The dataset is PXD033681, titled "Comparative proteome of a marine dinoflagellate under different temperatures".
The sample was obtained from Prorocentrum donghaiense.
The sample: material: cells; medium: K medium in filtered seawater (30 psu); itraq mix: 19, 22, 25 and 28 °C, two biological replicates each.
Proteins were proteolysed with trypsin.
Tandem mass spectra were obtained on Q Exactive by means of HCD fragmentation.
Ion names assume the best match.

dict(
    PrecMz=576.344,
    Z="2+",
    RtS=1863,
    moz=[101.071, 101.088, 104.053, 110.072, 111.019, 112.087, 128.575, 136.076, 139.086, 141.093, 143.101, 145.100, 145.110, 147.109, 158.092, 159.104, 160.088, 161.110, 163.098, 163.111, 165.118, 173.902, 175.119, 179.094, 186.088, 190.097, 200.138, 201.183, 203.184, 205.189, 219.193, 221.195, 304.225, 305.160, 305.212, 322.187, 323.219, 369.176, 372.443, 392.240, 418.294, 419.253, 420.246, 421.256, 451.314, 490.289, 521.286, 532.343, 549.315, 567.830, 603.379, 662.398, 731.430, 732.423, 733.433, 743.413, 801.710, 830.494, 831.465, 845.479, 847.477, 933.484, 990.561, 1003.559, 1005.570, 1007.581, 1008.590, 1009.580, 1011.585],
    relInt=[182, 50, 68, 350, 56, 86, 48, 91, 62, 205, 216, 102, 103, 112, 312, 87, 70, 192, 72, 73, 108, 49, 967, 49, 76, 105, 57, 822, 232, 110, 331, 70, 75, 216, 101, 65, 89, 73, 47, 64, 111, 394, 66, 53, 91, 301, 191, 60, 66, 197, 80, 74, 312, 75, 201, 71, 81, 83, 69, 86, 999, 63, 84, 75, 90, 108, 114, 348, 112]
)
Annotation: 175.119 is y1 +R, 322.187 is y2 +F, 421.256 is y3 +V, 549.315 is y4 +Q, 662.398 is y5 +L, 733.433 is y6 +A, 419.253 is b1 +[+304.2054]-N, 490.289 is b2 +A, 603.379 is b3 +L, 731.430 is b4 +Q, 830.494 is b5 +V, 158.092 is y1-17, 305.160 is y2-17, 567.830 is precursor-17^2+, 101.071 is Q immonium, 112.087 is R-17 immonium, 305.212 is tag ion
Possible peptides:
* [+304.2054]-NALQVFR 99%
PTMs: an iTRAQ 8-plex tag on the N-terminus; Theoretical neutral mass: 1150.6765 Da; Intensity explained: 34%; Backbone bonds with an ion: 6 of 6; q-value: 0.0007; From protein: HMG box domain-containing protein (PCOR1329_LOCUS72535, A0ABN9X1D3); Precursor neutral mass: 1150.673 Da